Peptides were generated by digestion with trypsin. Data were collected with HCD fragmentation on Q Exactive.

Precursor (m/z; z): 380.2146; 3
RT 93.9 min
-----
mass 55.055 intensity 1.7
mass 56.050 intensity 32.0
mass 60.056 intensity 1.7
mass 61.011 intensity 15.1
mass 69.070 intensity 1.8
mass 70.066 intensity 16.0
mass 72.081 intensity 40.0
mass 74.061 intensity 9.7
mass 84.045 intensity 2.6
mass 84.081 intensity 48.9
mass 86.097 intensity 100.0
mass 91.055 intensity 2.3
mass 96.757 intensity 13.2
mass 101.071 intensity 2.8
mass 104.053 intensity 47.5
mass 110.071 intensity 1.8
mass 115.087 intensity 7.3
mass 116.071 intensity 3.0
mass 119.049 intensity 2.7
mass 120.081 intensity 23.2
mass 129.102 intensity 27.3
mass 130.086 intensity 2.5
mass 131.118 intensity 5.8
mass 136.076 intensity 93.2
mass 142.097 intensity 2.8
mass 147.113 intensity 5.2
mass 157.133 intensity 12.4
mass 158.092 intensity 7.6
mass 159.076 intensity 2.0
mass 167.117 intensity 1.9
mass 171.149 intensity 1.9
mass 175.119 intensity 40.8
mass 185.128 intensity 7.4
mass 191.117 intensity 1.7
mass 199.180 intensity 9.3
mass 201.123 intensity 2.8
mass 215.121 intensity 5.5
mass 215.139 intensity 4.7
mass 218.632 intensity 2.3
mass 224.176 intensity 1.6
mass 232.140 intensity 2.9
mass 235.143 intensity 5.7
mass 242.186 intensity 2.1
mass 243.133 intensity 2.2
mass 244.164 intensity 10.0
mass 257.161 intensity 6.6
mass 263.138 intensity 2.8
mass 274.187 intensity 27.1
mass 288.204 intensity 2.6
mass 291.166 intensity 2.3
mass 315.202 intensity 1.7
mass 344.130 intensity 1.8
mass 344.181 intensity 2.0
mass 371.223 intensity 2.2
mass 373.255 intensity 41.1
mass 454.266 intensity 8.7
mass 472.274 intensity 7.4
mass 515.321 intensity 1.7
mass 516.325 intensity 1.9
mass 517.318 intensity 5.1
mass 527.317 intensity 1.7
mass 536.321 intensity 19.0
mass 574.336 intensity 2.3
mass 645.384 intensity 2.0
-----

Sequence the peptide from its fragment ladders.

The 3+ precursor ion, m/z 380.2146, has neutral mass 1137.622 Da.

y ladder, read from the C-terminal end, beginning with water plus a proton (19.018):
y1 175.119: +156.101 = R
y2 274.187: +99.068 = V
y3 373.255: +99.068 = V
y4 536.321: +163.066 = Y
Beyond the last y ion, up to the whole peptide (MH+): 602.31 = an unread stretch

From a start of one proton (1.007), the b ions read from the N-terminal end:
b2 242.186: +241.179 = perhaps K + L/I (order unknown)
b3 371.223: +129.037 = E
b4 472.274: +101.051 = T

From b 472.274, y 536.321 and the neutral mass: 131.04 = M

That gives <gap 241.179>ETMYVVR; these steps do not settle the rest.

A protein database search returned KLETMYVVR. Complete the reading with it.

- KL: calculated 241.179, observed 241.179
The peptide's calculated mass is 1137.622 Da.

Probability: 99%
Identified fragments: 72.081 -> imm V; 74.061 -> imm T; 84.045 -> imm E-H2O; 84.081 -> imm K-NH3; 86.097 -> imm L/I; 104.053 -> imm M; 136.076 -> imm Y; 158.092 -> y1-NH3; 175.119 -> y1; 215.139 -> int. LE-CO; 224.176 -> b2-H2O; 235.143 -> int. YV-CO; 242.186 -> b2; 243.133 -> int. LE; 257.161 -> y2-NH3; 263.138 -> int. YV; 274.187 -> y2; 344.181 -> int. LET; 371.223 -> b3; 373.255 -> y3; 454.266 -> b4-H2O; 472.274 -> b4; 536.321 -> y4